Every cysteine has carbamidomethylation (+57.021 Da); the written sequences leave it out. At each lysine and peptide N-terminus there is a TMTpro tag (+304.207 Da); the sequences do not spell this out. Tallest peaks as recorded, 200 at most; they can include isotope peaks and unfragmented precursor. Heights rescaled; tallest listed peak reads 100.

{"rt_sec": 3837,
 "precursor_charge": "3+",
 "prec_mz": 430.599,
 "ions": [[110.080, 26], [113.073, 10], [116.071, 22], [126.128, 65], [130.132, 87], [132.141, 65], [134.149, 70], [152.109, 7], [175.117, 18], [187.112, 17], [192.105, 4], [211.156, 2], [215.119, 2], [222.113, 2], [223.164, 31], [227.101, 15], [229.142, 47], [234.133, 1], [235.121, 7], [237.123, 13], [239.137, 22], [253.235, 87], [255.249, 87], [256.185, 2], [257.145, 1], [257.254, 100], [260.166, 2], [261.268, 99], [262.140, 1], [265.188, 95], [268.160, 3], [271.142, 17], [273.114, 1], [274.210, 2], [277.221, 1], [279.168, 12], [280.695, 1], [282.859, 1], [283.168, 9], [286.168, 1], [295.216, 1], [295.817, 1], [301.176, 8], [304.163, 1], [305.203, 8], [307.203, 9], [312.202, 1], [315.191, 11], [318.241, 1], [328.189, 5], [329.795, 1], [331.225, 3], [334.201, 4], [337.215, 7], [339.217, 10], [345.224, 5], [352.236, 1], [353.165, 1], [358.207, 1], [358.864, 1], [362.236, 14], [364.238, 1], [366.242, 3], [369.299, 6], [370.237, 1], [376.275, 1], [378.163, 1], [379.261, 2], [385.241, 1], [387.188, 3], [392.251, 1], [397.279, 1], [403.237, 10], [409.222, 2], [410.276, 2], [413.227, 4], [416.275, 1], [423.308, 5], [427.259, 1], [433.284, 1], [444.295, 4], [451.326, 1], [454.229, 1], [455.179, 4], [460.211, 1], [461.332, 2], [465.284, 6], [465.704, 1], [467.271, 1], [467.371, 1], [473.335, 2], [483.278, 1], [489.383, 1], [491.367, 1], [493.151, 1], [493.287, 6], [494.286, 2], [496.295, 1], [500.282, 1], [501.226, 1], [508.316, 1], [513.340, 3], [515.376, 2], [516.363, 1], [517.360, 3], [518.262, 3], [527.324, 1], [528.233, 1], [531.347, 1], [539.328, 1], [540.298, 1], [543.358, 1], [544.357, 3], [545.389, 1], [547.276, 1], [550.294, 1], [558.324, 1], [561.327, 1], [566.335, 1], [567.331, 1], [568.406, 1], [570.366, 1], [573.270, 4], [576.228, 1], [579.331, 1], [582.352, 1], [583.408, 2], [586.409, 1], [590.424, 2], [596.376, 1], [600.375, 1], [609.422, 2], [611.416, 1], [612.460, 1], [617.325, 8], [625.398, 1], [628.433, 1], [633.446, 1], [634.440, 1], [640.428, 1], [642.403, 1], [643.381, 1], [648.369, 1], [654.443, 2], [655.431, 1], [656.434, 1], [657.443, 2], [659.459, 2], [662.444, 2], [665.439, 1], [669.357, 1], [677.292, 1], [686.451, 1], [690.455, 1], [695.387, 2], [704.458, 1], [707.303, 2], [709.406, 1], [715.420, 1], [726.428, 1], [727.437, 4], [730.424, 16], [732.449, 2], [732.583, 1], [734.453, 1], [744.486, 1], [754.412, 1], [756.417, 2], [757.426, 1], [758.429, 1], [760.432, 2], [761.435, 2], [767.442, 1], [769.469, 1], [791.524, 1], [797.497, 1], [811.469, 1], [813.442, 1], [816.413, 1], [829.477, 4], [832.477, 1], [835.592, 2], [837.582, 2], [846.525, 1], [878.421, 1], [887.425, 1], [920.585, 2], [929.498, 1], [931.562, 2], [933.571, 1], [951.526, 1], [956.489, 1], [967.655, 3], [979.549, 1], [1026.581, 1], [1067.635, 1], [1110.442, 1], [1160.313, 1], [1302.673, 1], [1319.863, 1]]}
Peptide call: RVLVDVER
Posterior probability: 90%
Modifications: only the fixed ones
Elemental formula: C50[13C]7H101N15[15N]2O16
Intensity explained: 24%
Bond coverage: 7 of 7
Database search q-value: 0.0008
Measured neutral mass: 1288.775 Da
Order not fixed by the main ion series: none
Assigned peaks: 130.132 (tag reporter); 134.149 (tag reporter); 126.128 (tag reporter); 132.141 (tag reporter); 175.117 (y1); 403.237 (y3); 617.325 (y5); 829.477 (y7); 518.262 (y4); 304.163 (y2); 280.695 (b2^2+); 501.226 (y4-NH3); 543.358 (b2-NH3); 811.469 (y7-H2O)

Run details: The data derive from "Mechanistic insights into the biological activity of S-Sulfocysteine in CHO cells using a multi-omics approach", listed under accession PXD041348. Source organism: Cricetulus griseus. Experimental condition: run type: fraction series; strain: CHO-K1 GS; material: cells; extract: tryptic peptides, high pH reversed-phase fraction; fraction: fraction 3. Enzyme: trypsin. Measurements were performed with timsTOF Pro as the instrument.